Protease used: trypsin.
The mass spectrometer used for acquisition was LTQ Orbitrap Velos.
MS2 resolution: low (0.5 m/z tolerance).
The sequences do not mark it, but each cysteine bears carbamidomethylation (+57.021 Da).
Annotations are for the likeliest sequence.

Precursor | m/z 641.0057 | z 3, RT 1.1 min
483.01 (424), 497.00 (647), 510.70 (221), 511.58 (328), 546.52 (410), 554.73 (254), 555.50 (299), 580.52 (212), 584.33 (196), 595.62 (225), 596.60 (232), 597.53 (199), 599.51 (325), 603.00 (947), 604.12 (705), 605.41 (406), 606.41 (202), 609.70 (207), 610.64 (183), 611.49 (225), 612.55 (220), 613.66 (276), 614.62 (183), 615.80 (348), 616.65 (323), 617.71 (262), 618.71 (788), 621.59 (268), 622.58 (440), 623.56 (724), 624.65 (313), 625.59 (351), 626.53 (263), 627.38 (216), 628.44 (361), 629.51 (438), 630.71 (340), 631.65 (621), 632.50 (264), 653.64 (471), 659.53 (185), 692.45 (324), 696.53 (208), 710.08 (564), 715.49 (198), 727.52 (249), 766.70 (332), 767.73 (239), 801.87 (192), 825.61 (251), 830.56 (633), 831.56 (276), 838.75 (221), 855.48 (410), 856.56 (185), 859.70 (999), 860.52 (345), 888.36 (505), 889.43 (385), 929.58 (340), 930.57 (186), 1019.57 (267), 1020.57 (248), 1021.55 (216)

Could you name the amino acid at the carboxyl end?
Lysine (K)

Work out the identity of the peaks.
715.49 y7, 830.56 y8, 929.58 y9, 825.61 y15++, 603.00 y16+++, 727.52 b6, 855.48 b7, 497.00 b8++, 546.52 b9++, 653.64 b11++, 710.08 b12++, 766.70 b13++, 859.70 b15++, 888.36 b16++, 831.56 y8 isotope, 856.56 b7 isotope, 930.57 y9 isotope

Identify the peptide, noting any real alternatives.
DRDLVQQHVDVLLADGK (prob. 99%)

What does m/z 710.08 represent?
Assignment for m/z 710.08: b12++, i.e. the first 12 residues (DRDLVQQHVDVL), charge 2+.

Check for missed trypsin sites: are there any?
Number missed: 1, directly after R2.